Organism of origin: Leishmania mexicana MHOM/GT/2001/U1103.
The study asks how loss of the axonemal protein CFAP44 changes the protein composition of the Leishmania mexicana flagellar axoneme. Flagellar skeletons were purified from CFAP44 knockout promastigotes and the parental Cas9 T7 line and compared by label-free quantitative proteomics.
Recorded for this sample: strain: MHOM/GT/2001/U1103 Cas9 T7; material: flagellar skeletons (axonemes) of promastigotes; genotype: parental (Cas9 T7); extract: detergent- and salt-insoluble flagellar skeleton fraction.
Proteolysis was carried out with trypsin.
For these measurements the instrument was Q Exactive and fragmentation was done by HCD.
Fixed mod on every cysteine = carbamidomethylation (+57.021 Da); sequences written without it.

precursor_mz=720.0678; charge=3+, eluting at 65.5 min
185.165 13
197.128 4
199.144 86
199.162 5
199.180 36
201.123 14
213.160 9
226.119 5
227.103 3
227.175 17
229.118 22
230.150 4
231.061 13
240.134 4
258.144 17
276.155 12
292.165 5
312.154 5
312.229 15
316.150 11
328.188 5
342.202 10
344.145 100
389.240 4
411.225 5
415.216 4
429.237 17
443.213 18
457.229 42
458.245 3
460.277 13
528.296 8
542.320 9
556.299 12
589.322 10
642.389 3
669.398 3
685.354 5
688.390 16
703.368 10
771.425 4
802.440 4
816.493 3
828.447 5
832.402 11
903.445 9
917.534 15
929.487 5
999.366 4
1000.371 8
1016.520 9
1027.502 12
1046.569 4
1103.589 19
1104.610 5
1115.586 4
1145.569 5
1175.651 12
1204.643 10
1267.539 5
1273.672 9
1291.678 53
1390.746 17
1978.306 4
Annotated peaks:
* 276.155 = y2 +EK
* 389.240 = y3 +I
* 460.277 = y4 +A
* 589.322 = y5 +E
* 688.390 = y6 +V
* 816.493 = y7 +K
* 917.534 = y8 +T
* 1046.569 = y9 +E
* 1103.589 = y10 +G
* 1204.643 = y11 +T
* 1291.678 = y12 +S
* 1390.746 = y13 +V
* 199.144 = b2 +VV
* 312.229 = b3 +I
* 258.144 = y2-H2O
* 1273.672 = y12-H2O
* 328.188 = internal DLV
* 342.202 = internal IID
* 344.145 = internal IDD
* 443.213 = internal DDLV
* 457.229 = internal IIDD
Shortlist: {"VVIIDDLVSTGETKVEAIEK": 0.99}
Chemical formula: C95H164N22O34
Precursor error: +1.6 ppm
Matched intensity: 57%
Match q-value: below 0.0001
Protein: Orotidine 5'-phosphate decarboxylase (LMXM_16_0550, E9AQL3)
Location: 367-386
Organism: Leishmania mexicana
Precursor neutral mass: 2157.182 Da
Order not shown by the fragments: I4-L7, E19-K20